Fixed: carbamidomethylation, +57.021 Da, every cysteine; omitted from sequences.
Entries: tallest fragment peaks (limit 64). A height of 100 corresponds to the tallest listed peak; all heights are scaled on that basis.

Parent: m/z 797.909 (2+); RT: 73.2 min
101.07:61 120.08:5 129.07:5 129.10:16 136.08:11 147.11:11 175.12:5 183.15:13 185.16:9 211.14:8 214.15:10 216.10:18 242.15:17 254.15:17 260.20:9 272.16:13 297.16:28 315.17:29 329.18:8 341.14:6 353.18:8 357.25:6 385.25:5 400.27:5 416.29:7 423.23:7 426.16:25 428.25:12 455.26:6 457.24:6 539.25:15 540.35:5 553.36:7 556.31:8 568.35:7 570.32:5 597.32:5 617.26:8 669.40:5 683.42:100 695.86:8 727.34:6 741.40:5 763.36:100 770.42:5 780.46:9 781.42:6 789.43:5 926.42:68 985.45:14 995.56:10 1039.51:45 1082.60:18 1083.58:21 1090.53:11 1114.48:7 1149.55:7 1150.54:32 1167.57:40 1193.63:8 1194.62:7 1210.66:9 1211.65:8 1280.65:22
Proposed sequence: VSQIQLYPNEFEK (confidence 99%)
Mods: none
Fragment assignments:
101.07 61 imm. Q
120.08 5 imm. F
129.07 5 unassigned
129.10 16 y(1)-H2O
136.08 11 imm. Y
147.11 11 y(1)
175.12 5 unassigned
183.15 13 unassigned
185.16 9 unassigned
211.14 8 unassigned
214.15 10 int(QI-CO)
216.10 18 int(SQ)
242.15 17 int(QI)
254.15 17 unassigned
260.20 9 unassigned
272.16 13 unassigned
297.16 28 b(3)-H2O
315.17 29 b(3)
329.18 8 int(SQI)
341.14 6 int(PNE)
353.18 8 unassigned
357.25 6 unassigned
385.25 5 unassigned
400.27 5 unassigned
416.29 7 unassigned
423.23 7 y(3)
426.16 25 unassigned
428.25 12 b(4)
455.26 6 unassigned
457.24 6 int(SQIQ)
539.25 15 unassigned
540.35 5 unassigned
553.36 7 unassigned
556.31 8 b(5)
568.35 7 unassigned
570.32 5 unassigned
597.32 5 unassigned
617.26 8 int(PNEFE)
669.40 5 unassigned
683.42 100 unassigned
695.86 8 y(11)-H2O++
727.34 6 unassigned
741.40 5 unassigned
763.36 100 y(6)
770.42 5 unassigned
780.46 9 unassigned
781.42 6 unassigned
789.43 5 unassigned
926.42 68 y(7)
985.45 14 unassigned
995.56 10 unassigned
1039.51 45 y(8)
1082.60 18 unassigned
1083.58 21 unassigned
1090.53 11 unassigned
1114.48 7 unassigned
1149.55 7 y(9)-H2O
1150.54 32 y(9)-NH3
1167.57 40 y(9)
1193.63 8 unassigned
1194.62 7 unassigned
1210.66 9 unassigned
1211.65 8 unassigned
1280.65 22 y(10)

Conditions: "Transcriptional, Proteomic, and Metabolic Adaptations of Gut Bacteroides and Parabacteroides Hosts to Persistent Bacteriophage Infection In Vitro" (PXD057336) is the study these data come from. Protease for the digest: trypsin. Spectra were recorded on Orbitrap Exploris 480 using HCD fragmentation.